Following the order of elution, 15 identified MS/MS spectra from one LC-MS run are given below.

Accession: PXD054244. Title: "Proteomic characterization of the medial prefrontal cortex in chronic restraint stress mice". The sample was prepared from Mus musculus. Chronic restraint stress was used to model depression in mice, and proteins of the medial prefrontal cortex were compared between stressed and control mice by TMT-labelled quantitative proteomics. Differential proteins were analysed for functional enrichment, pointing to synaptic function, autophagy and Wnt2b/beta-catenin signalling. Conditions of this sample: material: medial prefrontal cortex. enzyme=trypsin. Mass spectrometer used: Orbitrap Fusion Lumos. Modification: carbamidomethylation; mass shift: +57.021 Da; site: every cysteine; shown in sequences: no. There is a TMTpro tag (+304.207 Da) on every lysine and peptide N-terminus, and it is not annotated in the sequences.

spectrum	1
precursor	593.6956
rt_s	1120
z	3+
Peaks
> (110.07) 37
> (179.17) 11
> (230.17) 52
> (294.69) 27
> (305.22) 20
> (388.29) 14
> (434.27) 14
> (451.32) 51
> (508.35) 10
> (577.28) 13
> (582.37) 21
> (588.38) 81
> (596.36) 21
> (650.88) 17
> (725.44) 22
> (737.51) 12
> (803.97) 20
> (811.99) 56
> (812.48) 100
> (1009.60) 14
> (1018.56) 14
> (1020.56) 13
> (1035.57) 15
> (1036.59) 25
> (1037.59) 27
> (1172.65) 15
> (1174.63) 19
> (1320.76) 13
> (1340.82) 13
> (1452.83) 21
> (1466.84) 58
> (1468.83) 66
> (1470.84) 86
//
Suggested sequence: KTESHHK - almost certain, 99%
Formula: C60[13C]21H134N16[15N]6O21; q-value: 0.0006
Assignments: 110.07 imm. H, 294.69 y2^2, 305.22 intact tag, 451.32 y1, 588.38 y2, 596.36 b5^2, 725.44 y3, 812.48 y4

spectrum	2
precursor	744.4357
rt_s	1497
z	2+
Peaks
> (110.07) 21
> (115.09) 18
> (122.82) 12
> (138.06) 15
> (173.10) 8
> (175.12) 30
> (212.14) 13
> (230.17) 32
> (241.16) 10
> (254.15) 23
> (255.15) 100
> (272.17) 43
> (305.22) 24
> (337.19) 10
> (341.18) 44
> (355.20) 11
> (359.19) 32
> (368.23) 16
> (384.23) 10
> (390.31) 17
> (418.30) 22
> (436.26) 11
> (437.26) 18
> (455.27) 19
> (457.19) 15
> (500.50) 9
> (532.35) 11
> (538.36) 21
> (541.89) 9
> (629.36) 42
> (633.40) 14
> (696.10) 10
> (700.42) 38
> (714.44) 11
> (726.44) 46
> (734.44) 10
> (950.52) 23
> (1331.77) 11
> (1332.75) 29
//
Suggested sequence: INTTTDSK - highly likely, 90%
Formula: C51[13C]14H112N12[15N]4O22; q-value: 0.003; Species: Mus musculus
Assignments: 305.22 intact tag, 390.31 a1, 418.30 b1, 532.35 b2, 538.36 y2, 734.44 b4, 950.52 b6

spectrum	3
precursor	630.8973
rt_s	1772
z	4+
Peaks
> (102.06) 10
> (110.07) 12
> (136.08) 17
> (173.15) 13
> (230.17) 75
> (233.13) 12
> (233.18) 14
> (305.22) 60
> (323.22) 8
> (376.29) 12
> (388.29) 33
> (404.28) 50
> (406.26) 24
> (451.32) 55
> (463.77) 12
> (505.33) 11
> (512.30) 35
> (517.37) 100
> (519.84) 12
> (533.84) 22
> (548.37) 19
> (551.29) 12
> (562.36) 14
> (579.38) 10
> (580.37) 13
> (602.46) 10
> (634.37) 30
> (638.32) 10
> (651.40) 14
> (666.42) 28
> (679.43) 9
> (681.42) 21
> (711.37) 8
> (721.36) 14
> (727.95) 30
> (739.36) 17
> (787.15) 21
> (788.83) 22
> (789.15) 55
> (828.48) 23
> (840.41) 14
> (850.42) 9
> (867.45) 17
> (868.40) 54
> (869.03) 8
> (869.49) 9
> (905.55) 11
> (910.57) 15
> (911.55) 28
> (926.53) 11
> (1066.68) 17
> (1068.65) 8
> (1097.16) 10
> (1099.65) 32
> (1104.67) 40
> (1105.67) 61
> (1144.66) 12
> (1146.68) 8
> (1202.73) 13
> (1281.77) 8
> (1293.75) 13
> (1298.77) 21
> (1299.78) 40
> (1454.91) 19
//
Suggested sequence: TVEKPPKFTEK - almost certain, 99%
Formula: C92[13C]28H198N18[15N]8O30; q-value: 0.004
Assignments: 102.06 imm. E, 305.22 intact tag, 406.26 b1, 451.32 y1, 505.33 b2, 533.84 b4^2, 562.36 y2-H2O, 580.37 y2, 634.37 b3, 679.43 y6^2, 681.42 y3, 727.95 y7^2, 828.48 y4, 1066.68 b4, 1454.91 y7

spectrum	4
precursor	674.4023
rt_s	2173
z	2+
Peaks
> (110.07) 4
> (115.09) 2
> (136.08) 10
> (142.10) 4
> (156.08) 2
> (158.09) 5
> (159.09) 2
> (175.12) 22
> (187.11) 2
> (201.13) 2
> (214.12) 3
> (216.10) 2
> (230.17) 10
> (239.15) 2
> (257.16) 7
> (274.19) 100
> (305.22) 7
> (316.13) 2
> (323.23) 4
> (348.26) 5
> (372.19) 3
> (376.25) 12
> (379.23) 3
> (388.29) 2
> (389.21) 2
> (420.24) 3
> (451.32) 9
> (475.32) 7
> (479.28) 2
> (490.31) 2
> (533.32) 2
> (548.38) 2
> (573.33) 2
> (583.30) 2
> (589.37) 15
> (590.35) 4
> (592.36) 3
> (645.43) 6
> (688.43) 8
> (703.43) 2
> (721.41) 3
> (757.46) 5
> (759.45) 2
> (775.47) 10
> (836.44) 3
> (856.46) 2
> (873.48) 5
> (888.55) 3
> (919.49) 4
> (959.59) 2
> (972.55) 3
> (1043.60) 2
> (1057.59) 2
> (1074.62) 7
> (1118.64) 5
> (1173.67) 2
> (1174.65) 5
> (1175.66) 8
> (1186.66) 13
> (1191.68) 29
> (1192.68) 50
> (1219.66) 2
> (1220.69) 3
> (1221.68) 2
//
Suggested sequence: AVNVSLADVR - almost certain, 99%
Formula: C52[13C]7H103N15[15N]2O18; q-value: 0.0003; Species: Mus musculus
Assignments: 158.09 y1-NH3, 175.12 y1, 187.11 int. VS, 201.13 int. SL, 214.12 int. VN, 257.16 y2-NH3, 274.19 y2, 305.22 intact tag, 348.26 a1, 372.19 y3-NH3, 376.25 b1, 389.21 y3, 475.32 b2, 573.33 y5, 589.37 b3, 688.43 b4, 757.46 b5-H2O, 775.47 b5, 856.46 y8-NH3, 873.48 y8, 888.55 b6, 959.59 b7, 972.55 y9, 1057.59 b8-NH3, 1074.62 b8, 1173.67 b9

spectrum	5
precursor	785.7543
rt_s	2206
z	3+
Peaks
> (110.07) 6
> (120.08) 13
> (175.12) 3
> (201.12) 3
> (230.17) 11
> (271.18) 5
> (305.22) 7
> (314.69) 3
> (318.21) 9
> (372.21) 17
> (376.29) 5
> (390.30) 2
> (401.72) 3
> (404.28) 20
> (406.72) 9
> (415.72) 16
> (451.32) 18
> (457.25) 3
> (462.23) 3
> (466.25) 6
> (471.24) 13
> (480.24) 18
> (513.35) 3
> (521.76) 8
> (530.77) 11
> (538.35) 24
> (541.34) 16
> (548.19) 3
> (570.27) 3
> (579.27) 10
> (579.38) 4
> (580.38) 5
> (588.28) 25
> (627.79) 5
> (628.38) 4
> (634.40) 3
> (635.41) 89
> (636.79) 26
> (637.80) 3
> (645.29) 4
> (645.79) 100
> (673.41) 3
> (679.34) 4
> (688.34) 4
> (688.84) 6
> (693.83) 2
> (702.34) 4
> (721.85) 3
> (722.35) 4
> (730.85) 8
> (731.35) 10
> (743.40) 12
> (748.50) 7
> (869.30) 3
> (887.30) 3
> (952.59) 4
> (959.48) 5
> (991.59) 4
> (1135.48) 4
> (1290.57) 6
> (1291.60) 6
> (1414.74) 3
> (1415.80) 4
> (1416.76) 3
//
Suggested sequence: VHSDSETDDIGFIPSK - almost certain, 99%
Formula: C91[13C]14H165N21[15N]4O35; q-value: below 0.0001; Species: Mus musculus
Assignments: 110.07 imm. H, 120.08 imm. F, 271.18 b2^2, 305.22 intact tag, 314.69 b3^2, 318.21 y3^2, 372.21 b4^2, 376.29 a1, 404.28 b1, 406.72 b5-H2O^2, 415.72 b5^2, 451.32 y1, 471.24 b6-H2O^2, 480.24 b6^2, 513.35 a2, 521.76 b7-H2O^2, 530.77 b7^2, 538.35 y2, 541.34 b2, 579.27 b8-H2O^2, 588.28 b8^2, 628.38 b3, 635.41 y3, 636.79 b9-H2O^2, 645.79 b9^2, 702.34 b10^2, 721.85 b11-H2O^2, 722.35 b11-H2O^2 13C, 730.85 b11^2, 731.35 b11^2 13C, 743.40 b4, 748.50 y4, 952.59 y6, 959.48 b6, 1290.57 b9

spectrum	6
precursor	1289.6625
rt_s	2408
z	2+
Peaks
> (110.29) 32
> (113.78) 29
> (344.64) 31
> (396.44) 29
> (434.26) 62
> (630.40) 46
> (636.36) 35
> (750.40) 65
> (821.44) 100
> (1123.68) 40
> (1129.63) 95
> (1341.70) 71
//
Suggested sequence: ETTGGAPTMSPDLEQEQLTIR - highly likely, 90%
Formula: C102[13C]7H181N27[15N]2O40S; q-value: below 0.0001; Species: Mus musculus
Assignments: 434.26 b1, 630.40 y5, 636.36 b3, 750.40 b5, 821.44 b6, 1129.63 y9, 1341.70 y11

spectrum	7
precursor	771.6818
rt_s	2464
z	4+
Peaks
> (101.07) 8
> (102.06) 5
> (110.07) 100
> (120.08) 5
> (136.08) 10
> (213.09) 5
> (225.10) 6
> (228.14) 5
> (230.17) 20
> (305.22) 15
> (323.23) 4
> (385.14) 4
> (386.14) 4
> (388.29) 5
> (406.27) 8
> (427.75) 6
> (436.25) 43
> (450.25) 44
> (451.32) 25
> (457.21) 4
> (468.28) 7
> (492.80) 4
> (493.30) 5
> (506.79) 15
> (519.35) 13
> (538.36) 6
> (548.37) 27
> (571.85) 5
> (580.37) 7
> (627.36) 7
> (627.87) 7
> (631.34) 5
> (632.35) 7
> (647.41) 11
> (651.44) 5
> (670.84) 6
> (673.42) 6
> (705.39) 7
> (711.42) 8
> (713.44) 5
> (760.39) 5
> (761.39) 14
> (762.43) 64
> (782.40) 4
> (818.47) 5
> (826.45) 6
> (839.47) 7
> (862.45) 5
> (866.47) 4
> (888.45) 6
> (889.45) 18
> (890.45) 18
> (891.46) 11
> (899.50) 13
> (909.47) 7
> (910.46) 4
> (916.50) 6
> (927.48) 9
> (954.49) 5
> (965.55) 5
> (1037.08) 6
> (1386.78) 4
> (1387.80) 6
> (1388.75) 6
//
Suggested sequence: TIQDHLLQVEESKDQMEK - almost certain, 99%
Formula: C115[13C]21H226N28[15N]6O43S; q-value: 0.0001; Species: Mus musculus
Assignments: 101.07 imm. Q, 102.06 imm. E, 110.07 imm. H, 228.14 int. QV, 305.22 intact tag, 406.27 b1, 450.25 b5^2, 451.32 y1, 506.79 b6^2, 519.35 b2, 580.37 y2, 627.36 b8^2, 627.87 b8^2 13C, 647.41 b3, 762.43 b4, 839.47 y4, 866.47 y9^2, 899.50 b5, 954.49 y5, 1386.78 y6

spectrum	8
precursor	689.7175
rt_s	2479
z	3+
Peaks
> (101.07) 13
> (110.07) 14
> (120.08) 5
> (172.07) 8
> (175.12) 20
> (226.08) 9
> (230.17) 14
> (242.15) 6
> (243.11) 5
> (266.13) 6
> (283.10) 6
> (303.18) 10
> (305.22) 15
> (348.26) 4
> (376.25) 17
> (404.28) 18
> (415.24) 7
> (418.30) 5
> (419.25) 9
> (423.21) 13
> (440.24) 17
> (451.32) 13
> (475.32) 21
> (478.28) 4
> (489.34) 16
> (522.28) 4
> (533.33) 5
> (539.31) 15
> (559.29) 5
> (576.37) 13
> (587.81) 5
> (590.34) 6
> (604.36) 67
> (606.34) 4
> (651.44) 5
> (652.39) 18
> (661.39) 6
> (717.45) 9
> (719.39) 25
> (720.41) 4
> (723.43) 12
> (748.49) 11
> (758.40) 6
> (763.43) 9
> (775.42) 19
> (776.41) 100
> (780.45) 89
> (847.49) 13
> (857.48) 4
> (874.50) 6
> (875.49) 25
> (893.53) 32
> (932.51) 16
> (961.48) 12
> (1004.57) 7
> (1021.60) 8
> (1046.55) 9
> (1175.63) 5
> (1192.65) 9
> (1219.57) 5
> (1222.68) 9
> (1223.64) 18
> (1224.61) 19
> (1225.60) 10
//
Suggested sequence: ALDDGVGNQLGALVHQR - almost certain, 99%
Formula: C82[13C]7H148N26[15N]2O28; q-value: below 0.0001; Species: Mus musculus
Assignments: 101.07 imm. Q, 110.07 imm. H, 172.07 int. GN, 175.12 y1, 242.15 int. QL, 243.11 int. NQ, 266.13 int. HQ, 303.18 y2, 305.22 intact tag, 348.26 a1, 423.21 y3-NH3, 440.24 y3, 478.28 int. LVHQ, 489.34 b2, 522.28 y4-NH3, 539.31 y4, 576.37 a3, 604.36 b3, 652.39 y5, 719.39 b4, 723.43 y6, 758.40 b5-H2O, 763.43 y7-NH3, 776.41 b5, 780.45 y7, 847.49 a6, 857.48 b6-H2O, 875.49 b6, 893.53 y8, 932.51 b7, 1004.57 y9-NH3, 1021.60 y9, 1046.55 b8, 1175.63 y11-NH3, 1192.65 y11

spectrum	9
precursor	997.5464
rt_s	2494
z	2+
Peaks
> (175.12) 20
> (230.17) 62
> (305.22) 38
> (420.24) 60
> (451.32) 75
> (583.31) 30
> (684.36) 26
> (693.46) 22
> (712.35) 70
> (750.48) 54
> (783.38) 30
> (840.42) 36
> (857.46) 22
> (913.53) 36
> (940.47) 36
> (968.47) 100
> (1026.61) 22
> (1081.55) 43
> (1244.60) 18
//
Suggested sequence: DYEAGQLYGLEK - almost certain, 99%
Formula: C78[13C]14H142N16[15N]4O28; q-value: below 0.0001; Species: Mus musculus
Assignments: 305.22 intact tag, 420.24 b1, 451.32 y1, 583.31 b2, 684.36 a3, 693.46 y3, 712.35 b3, 750.48 y4, 783.38 b4, 840.42 b5, 913.53 y5, 940.47 a6, 968.47 b6, 1026.61 y6, 1081.55 b7, 1244.60 b8

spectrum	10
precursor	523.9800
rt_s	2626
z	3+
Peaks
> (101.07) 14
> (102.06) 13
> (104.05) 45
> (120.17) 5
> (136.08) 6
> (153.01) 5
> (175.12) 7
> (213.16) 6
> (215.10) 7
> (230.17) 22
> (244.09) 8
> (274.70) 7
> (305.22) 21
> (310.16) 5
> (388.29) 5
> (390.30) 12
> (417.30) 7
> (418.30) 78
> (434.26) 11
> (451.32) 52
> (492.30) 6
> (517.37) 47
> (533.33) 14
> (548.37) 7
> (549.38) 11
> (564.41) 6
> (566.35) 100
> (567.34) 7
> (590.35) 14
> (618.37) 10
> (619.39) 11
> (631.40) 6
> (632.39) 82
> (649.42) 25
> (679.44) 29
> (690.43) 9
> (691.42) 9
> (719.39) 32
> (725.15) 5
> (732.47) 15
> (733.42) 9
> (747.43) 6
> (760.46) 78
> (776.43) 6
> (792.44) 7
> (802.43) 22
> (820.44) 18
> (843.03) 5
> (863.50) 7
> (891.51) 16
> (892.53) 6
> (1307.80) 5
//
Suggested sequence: LVDQMIDK - almost certain, 99%
Formula: C57[13C]14H122N12[15N]4O20S; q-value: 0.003; Species: Mus musculus
Assignments: 101.07 imm. Q, 104.05 imm. M, 215.10 int. VD, 244.09 int. DQ, 305.22 intact tag, 390.30 a1, 418.30 b1, 451.32 y1, 517.37 b2, 566.35 y2, 632.39 b3, 679.44 y3, 732.47 a4, 760.46 b4, 863.50 a5, 891.51 b5

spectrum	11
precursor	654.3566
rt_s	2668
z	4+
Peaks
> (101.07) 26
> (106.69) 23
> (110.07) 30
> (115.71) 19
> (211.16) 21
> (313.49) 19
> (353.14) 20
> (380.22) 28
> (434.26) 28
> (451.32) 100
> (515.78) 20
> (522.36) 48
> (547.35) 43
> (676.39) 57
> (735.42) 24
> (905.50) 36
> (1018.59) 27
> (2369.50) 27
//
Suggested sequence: ELETQLLEQCTVDTGAAK - highly likely, 90%
Formula: C99[13C]14H190N24[15N]4O39S; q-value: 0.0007; Species: Mus musculus
Assignments: 101.07 imm. Q, 434.26 b1, 451.32 y1, 522.36 y2, 547.35 b2, 676.39 b3, 905.50 b5, 1018.59 b6

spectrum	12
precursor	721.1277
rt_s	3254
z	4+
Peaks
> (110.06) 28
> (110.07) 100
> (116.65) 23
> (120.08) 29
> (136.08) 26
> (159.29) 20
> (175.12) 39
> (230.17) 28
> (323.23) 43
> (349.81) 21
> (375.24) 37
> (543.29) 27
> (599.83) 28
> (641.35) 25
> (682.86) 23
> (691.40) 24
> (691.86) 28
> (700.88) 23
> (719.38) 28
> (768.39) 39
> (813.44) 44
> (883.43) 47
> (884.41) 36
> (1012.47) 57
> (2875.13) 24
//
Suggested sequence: HNVDDSLLTTVGSLLEDETYTVR - highly likely, 90%
Formula: C118[13C]7H202N30[15N]2O45; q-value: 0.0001; Species: Mus musculus
Assignments: 110.07 imm. H, 136.08 imm. Y, 175.12 y1, 375.24 y3, 543.29 b7^2, 599.83 b8^2, 641.35 b9-H2O^2, 691.86 b10-H2O^2, 700.88 b10^2, 768.39 y6, 813.44 b13-H2O^2, 883.43 y7, 1012.47 y8

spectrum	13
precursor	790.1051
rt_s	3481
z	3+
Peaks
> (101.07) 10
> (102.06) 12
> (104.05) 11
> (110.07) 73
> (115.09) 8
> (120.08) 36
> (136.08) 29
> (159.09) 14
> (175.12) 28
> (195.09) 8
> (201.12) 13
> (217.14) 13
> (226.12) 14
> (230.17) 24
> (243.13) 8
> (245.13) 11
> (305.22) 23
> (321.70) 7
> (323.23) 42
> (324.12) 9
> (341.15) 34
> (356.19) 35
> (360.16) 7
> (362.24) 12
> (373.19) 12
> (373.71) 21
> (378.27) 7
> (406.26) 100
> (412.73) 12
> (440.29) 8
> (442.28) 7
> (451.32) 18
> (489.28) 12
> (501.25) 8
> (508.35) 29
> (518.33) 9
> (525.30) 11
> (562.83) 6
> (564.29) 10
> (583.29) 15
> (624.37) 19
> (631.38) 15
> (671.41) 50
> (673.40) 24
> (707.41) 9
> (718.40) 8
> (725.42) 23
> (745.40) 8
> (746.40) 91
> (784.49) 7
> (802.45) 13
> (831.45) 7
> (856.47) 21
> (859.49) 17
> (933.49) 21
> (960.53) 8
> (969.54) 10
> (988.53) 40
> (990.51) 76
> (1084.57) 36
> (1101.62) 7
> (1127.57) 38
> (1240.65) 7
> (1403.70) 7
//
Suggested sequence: GYVTMLDPFQQIYGK - almost certain, 99%
Formula: C98[13C]14H172N20[15N]4O29S; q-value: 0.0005; Species: Mus musculus
Assignments: 101.07 imm. Q, 104.05 imm. M, 120.08 imm. F, 136.08 imm. Y, 305.22 intact tag, 360.16 int. MLD, 362.24 b1, 373.19 int. PFQ, 451.32 y1, 501.25 int. PFQQ, 508.35 y2, 525.30 b2, 624.37 b3, 671.41 y3, 707.41 b4-H2O, 725.42 b4, 784.49 y4, 856.47 b5, 969.54 b6, 1084.57 b7

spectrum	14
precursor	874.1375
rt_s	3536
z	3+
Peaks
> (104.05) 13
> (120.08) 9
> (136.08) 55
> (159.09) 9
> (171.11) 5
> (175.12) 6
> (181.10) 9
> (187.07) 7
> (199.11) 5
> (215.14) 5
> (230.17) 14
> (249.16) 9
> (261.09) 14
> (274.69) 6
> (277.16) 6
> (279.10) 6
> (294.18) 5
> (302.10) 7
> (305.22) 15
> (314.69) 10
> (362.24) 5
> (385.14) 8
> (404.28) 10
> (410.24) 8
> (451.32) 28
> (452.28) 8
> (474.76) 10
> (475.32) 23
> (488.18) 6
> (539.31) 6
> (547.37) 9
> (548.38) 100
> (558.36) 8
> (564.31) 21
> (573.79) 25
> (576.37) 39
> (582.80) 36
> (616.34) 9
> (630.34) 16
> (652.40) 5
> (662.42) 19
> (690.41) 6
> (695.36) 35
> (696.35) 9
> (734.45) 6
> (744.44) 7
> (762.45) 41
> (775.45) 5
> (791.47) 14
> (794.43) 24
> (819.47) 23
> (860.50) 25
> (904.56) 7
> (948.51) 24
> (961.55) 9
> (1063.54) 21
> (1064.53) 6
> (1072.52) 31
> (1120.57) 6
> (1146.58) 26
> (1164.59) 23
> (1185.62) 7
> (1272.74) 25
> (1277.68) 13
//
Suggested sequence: VCMVYDLYPTLTPLAVAYAR - highly likely, 90%
Formula: C115[13C]7H191N25[15N]2O32S2; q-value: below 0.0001; Species: Mus musculus
Assignments: 104.05 imm. M, 136.08 imm. Y, 175.12 y1, 305.22 intact tag, 404.28 b1, 564.31 b2, 695.36 b3, 794.43 b4, 860.50 y8, 961.55 y9, 1072.52 b6, 1272.74 y12
Likely also present: GITWGEDTLM[Oxidation]EYLENPK (3+, m/z 874.13): 451.32 y1, 475.32 b2, 548.38 y2, 576.37 b3, 662.42 y3, 762.45 b4, 791.47 y4, 819.47 b5, 948.51 b6, 1063.54 b7, 1164.59 b8, 1277.68 b9

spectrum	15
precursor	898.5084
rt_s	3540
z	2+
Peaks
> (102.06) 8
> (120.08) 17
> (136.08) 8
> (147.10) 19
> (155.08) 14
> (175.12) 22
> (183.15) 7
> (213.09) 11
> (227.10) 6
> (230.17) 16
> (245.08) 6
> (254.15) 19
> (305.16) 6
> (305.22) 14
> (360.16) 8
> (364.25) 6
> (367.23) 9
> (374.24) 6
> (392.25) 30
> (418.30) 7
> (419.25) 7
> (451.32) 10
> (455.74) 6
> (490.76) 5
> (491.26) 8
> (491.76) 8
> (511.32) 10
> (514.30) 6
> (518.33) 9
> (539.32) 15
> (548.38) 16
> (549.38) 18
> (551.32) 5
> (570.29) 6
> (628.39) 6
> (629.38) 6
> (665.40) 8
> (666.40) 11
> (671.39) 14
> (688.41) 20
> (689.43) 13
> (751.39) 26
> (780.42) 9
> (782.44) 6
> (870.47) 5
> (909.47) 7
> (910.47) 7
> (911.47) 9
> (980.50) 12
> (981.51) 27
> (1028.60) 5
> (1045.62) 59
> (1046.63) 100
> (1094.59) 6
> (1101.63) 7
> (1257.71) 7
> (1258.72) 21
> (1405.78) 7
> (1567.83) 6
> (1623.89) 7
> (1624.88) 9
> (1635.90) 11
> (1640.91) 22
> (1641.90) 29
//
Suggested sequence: SFPDFPIPGVLFR - highly likely, 90%
Formula: C82[13C]7H131N17[15N]2O20; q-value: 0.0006; Species: Mus musculus
Assignments: 120.08 imm. F, 175.12 y1, 254.15 int. PGV, 305.16 y2-NH3, 305.22 intact tag, 360.16 int. FPD, 364.25 a1, 367.23 int. IPGV, 392.25 b1, 511.32 a2, 514.30 int. PGVLF, 539.32 b2, 570.29 int. PDFPI, 671.39 y6-NH3, 688.41 y6, 751.39 b4, 1028.60 y9-NH3, 1045.62 y9, 1257.71 y11
Likely also present: NVFDEAILAALEPPETQPK (3+, m/z 897.50): 451.32 y1, 518.33 b2, 548.38 y2, 665.40 b3, 780.42 b4, 909.47 b5, 980.50 b6